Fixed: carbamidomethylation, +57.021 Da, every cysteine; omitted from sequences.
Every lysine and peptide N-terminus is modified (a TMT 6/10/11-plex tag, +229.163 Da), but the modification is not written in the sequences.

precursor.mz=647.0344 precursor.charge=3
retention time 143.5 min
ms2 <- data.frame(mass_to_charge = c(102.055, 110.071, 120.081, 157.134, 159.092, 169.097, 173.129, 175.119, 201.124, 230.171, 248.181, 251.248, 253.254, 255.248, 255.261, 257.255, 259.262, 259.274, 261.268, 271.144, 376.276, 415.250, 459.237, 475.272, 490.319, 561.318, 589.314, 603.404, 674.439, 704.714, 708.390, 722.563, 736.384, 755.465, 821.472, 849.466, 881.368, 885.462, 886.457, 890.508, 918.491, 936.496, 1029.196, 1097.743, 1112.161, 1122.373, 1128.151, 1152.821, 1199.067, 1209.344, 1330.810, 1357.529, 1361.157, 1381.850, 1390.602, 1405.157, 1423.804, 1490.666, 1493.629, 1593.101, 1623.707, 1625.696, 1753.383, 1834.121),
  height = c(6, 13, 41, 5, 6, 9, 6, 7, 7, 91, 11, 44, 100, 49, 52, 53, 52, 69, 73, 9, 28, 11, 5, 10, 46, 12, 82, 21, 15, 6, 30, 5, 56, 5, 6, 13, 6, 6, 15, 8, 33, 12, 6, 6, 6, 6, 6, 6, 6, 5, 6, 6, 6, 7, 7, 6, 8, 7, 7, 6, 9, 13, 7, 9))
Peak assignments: y1 at 376.276; y2 at 490.319; y3 at 603.404; y4 at 674.439; y6 at 890.508; b3 at 475.272; b4 at 589.314; b5 at 736.384; b6 at 849.466; b7 at 936.496; b7-H2O at 918.491; a4 at 561.318; a5 at 708.390; a6 at 821.472; E immonium at 102.055; F immonium at 120.081; tag ion at 230.171
Candidate peptides:
1) STGNFLSLSEAINK | almost certain
Modifications: only the fixed ones
Monoisotopic mass: 1938.0828 Da
Precursor error: -0.7 ppm
Share of listed intensity explained: 40%
Cleavages seen: 10 of 13
Protein: leucine--tRNA ligase (MGAL_10B060990, A0A8B6HAP3)

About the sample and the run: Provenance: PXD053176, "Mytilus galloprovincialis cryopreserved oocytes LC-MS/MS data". The sample analysed here came from Mytilus galloprovincialis. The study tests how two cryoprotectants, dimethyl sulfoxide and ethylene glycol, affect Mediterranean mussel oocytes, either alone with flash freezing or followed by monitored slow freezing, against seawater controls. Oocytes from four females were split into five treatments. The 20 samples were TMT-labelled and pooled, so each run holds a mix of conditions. The sample: material: oocytes; multiplexed conditions: seawater control, DMSO 1.5 M, ethylene glycol 1.5 M, each cryoprotectant with flash freezing or monitored slow freezing; fraction: 6. Digestion was done with trypsin. Data were collected on LTQ Orbitrap Elite.